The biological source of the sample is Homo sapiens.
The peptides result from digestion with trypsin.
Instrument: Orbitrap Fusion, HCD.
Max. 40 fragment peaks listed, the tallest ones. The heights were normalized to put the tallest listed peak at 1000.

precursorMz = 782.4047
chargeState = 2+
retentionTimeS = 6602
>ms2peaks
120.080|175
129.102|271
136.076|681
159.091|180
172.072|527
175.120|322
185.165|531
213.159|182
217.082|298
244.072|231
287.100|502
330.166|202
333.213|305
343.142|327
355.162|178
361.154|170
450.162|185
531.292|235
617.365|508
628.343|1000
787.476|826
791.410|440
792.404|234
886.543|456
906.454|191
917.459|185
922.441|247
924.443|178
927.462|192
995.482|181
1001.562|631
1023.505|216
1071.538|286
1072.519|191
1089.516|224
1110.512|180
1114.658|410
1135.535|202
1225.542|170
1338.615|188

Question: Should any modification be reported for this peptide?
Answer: No modification to report.

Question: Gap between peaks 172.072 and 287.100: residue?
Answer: The two peaks differ by 115.028; this matches aspartate (D), residue mass 115.027.

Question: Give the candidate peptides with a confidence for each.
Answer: NGDYLDVGIGQVSVK
Confidence in the match: high

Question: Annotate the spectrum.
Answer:
y1-H2O: 129.102
immonium Y: 136.076
b2: 172.072
b3: 287.100
y3: 333.213
b4: 450.162
y6: 617.365
y8: 787.476
y9: 886.543
y10: 1001.562
y11: 1114.658
Likely co-fragmented peptide: VIDFDENTALDDAEEESFRK [z=3] - b2 213.159, y7 924.443, y8 995.482, y9 1110.512, y10 1225.542, y11 1338.615